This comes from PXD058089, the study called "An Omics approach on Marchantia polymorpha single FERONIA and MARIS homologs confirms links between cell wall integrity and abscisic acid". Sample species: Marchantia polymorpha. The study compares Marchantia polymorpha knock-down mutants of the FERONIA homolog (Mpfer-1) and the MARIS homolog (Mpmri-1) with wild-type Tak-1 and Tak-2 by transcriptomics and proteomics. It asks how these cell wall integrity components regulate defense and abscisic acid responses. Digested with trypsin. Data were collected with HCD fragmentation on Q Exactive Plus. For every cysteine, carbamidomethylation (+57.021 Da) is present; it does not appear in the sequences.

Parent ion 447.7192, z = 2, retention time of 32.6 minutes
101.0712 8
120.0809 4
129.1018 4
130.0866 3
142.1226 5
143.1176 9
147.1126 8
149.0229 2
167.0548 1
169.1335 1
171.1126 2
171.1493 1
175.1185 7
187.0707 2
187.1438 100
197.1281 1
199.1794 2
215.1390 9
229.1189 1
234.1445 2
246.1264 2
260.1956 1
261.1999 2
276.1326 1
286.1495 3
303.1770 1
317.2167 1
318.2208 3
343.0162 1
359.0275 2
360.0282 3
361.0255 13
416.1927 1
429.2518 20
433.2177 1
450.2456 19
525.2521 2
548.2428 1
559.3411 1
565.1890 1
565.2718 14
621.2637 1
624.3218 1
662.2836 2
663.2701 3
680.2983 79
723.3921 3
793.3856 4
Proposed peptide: TIDDFQR (confidence 99%)
PTMs: none
Precursor error: -0.5 ppm
Cleavages seen: 6 of 6
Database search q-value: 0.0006
Protein match: HTH La-type RNA-binding domain-containing protein (AXG93_3932s1120, A0A176VHF9)
Location: 1233-1239
Organism: Marchantia polymorpha
Residues the ladder does not order: none
Matched peaks:
187.1438  a2
680.2983  y5
450.2456  y3
565.2718  y4
215.1390  b2
101.0712  imm. Q
175.1185  y1
120.0809  imm. F
793.3856  y6
286.1495  y2-17
663.2701  y5-17
662.2836  y5-18
303.1770  y2
197.1281  b2-18
433.2177  y3-17
229.1189  internal ID
548.2428  y4-17
276.1326  internal FQ